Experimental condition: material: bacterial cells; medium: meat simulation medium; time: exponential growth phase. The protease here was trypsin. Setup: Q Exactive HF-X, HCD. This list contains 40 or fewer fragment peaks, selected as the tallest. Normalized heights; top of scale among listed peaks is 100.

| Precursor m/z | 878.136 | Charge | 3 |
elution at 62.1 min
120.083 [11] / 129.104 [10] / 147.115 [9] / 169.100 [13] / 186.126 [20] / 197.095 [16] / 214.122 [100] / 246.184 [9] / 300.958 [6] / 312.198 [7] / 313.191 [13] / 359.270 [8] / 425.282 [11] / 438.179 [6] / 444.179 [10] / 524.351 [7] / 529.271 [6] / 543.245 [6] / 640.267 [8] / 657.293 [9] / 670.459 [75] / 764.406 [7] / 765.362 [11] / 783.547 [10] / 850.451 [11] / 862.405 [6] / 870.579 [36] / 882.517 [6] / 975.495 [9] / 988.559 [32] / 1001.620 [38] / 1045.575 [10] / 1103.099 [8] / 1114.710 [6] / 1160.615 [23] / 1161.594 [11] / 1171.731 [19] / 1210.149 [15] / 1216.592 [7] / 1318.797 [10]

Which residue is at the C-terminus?
Lysine [K].

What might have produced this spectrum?
VNVDDNPDTSKEFGIMSIPTLLVK, 0.99

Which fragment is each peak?
120.083 = F immonium, 129.104 = y(1)-H2O, 147.115 = y(1), 186.126 = a(2), 197.095 = b(2)-NH3, 214.122 = b(2), 246.184 = y(2), 312.198 = int. IPT, 313.191 = b(3), 359.270 = y(3), 425.282 = int. IPTL, 444.179 = int. NVDD, 524.351 = int. PTLLV, 529.271 = int. PDTSK, 543.245 = b(5), 640.267 = b(6)-NH3, 657.293 = b(6), 670.459 = y(6), 783.547 = y(7), 870.579 = y(8), 882.517 = y(16)++, 988.559 = y(18)++, 1001.620 = y(9), 1045.575 = y(19)++, 1103.099 = y(20)++, 1114.710 = y(10), 1160.615 = y(21)++, 1171.731 = y(11), 1210.149 = y(22)++, 1318.797 = y(12)